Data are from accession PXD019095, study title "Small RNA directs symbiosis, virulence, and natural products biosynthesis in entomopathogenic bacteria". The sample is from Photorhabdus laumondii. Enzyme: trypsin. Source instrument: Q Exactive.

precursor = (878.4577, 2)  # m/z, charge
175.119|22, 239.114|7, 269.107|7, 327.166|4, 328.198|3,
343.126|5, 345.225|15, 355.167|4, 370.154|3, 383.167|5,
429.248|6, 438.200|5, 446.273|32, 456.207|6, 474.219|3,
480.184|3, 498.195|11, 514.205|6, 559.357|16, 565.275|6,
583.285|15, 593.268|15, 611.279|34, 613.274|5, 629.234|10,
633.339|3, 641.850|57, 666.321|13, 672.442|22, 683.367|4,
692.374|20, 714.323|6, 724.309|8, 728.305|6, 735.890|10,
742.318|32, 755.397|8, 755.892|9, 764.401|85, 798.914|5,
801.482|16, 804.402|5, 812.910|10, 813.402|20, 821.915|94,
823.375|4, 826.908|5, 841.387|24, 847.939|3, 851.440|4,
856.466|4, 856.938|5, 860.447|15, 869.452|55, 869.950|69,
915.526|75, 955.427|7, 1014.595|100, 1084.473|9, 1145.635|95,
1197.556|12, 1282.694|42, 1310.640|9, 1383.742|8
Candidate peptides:
#1 LN(deam)GSTHMVNELITGLR (0.99)
Modifications: deamidation on N2; Formula: C74H126N22O25S; Mass error: +1.3 ppm; Cleavages seen: 14 of 15; Species: Photorhabdus laumondii; Measured neutral mass: 1754.901 Da
Matched peaks: 175.119 (y1 +R) | 345.225 (y3 +GL) | 446.273 (y4 +T) | 559.357 (y5 +I) | 672.442 (y6 +L) | 801.482 (y7 +E) | 915.526 (y8 +N) | 1014.595 (y9 +V) | 1145.635 (y10 +M) | 1282.694 (y11 +H) | 641.850 (y11²⁺) | 1383.742 (y12 +T) | 692.374 (y12²⁺) | 735.890 (y13²⁺ +S) | 764.401 (y14²⁺ +G) | 821.915 (y15²⁺ +N(deam)) | 474.219 (b5) | 611.279 (b6 +H) | 742.318 (b7 +M) | 841.387 (b8 +V) | 955.427 (b9 +N) | 1084.473 (b10 +E) | 1197.556 (b11 +L) | 1310.640 (b12 +I) | 328.198 (y3-NH3) | 429.248 (y4-NH3) | 633.339 (y11-NH3²⁺) | 683.367 (y12-H2O²⁺) | 755.397 (y14-H2O²⁺) | 755.892 (y14-NH3²⁺) | 812.910 (y15-H2O²⁺) | 813.402 (y15-NH3²⁺) | 456.207 (b5-H2O) | 593.268 (b6-H2O) | 724.309 (b7-H2O) | 823.375 (b8-H2O) | 583.285 (a6) | 714.323 (a7) | 869.452 (precursor-H2O²⁺) | 869.950 (precursor-NH3²⁺) | 239.114 (internal TH) | 269.107 (internal HM) | 370.154 (internal THM) | 383.167 (internal GSTH)